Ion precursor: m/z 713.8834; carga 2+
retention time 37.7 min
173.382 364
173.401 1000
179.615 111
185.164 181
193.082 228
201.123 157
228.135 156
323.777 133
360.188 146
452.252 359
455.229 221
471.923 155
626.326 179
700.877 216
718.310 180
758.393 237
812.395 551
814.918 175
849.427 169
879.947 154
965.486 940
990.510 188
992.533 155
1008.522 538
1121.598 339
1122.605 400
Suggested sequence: EHLFVDAPVIISS
Probability correct: 99%
Elemental formula: C66H103N15O20; Theoretical neutral mass: 1425.7504 Da; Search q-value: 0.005; From protein: Oligoribonuclease (orn, A0A0D8FRZ3); Protein positions: 186-198; Organism: Ferrimicrobium acidiphilum; Precursor neutral mass: 1425.752 Da; Stretches of unproven order: E1-V5, D6-A7
Ion assignments:
173.382 364 "unknown"
173.401 1000 "unknown"
179.615 111 "unknown"
185.164 181 "unknown"
193.082 228 "y2"
201.123 157 "unknown"
228.135 156 "unknown"
323.777 133 "unknown"
360.188 146 "unknown"
452.252 359 "unknown"
455.229 221 "b8 2+"
471.923 155 "unknown"
626.326 179 "b5"
700.877 216 "unknown"
718.310 180 "unknown"
758.393 237 "unknown"
812.395 551 "b7"
814.918 175 "unknown"
849.427 169 "unknown"
879.947 154 "unknown"
965.486 940 "unknown"
990.510 188 "b9-H2O"
992.533 155 "unknown"
1008.522 538 "b9"
1121.598 339 "b10"
1122.605 400 "b10 M+1"

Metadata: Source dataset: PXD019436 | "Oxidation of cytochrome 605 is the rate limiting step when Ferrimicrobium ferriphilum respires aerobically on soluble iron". The sample originates from Ferrimicrobium acidiphilum DSM 19497. Sample details: run type: fraction series; strain: DSM 19497; material: cells; fraction: basic reverse phase fraction 09. Enzyme used for proteolysis: trypsin. Mass spectrometer: Orbitrap Fusion. Fragmentation method: HCD.